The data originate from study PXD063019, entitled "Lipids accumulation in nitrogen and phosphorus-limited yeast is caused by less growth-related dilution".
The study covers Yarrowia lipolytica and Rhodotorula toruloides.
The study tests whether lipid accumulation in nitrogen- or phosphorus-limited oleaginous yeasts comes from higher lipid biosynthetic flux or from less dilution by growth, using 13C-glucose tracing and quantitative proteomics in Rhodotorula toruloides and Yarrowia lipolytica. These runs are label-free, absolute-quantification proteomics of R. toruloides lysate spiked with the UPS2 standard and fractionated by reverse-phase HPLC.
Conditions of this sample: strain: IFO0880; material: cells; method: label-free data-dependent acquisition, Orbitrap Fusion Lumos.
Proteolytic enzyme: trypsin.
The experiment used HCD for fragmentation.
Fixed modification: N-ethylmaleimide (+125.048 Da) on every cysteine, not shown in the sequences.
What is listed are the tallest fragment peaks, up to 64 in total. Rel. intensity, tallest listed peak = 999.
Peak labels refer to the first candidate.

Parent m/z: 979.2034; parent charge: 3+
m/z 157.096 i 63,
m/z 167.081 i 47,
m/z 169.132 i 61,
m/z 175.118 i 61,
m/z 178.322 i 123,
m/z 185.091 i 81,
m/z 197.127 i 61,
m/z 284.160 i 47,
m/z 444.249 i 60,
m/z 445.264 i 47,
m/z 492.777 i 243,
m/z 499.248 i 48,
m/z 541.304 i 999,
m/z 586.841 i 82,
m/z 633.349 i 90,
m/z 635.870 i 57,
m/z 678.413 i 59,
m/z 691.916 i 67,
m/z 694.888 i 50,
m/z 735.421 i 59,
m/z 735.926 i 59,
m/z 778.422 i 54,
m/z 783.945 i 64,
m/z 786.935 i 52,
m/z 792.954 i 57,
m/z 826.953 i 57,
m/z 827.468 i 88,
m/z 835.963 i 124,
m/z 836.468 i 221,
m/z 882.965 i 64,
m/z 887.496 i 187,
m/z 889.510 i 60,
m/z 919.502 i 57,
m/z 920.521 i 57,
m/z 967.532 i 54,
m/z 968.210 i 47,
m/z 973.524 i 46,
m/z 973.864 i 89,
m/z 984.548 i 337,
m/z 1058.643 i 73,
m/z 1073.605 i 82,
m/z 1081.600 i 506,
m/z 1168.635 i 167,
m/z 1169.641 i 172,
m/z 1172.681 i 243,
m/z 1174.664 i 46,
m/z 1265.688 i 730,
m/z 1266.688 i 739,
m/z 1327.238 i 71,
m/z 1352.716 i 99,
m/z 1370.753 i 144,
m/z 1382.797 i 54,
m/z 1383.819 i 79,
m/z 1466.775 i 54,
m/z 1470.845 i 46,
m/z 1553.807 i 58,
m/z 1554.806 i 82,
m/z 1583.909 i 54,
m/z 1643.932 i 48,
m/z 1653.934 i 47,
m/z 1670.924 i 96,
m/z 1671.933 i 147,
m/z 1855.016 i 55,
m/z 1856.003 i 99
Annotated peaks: 157.096 int(PS-CO), 167.081 int(PS-H2O), 169.132 a2, 175.118 y1, 185.091 int(PS), 197.127 b2, 284.160 b3, 444.249 y9^2+, 492.777 y10^2+, 499.248 int(PLSNS), 541.304 y11^2+, 586.841 b11^2+, 633.349 y13^2+, 691.916 b13^2+, 735.421 b7, 783.945 b15-NH3^2+, 826.953 b16-H2O^2+, 835.963 b16^2+, 836.468 b16^2+ isotope, 887.496 y9, 919.502 b18-NH3^2+, 967.532 y10-NH3, 973.524 p-NH3^3+, 973.864 p-NH3^3+ isotope, 984.548 y10, 1058.643 b10, 1073.605 b21^2+, 1081.600 y11, 1168.635 y12, 1169.641 y12 isotope, 1172.681 b11, 1265.688 y13, 1266.688 y13 isotope, 1352.716 y14, 1382.797 b13, 1466.775 y15, 1553.807 y16, 1554.806 y16 isotope, 1583.909 b15, 1670.924 b16, 1671.933 b16 isotope, 1855.016 b18
Possible peptides: {"VPSPPTRPLLNPLSNSPSPPPSSGSLLAR": "very strong"}
Calculated mass: 2934.5927 Da | Error: -1.5 ppm | Bonds covered: 15 of 28 | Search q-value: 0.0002 | Order taken from the database: V1-P2, P4-R7, P8-L10, P12-L13, S22-A28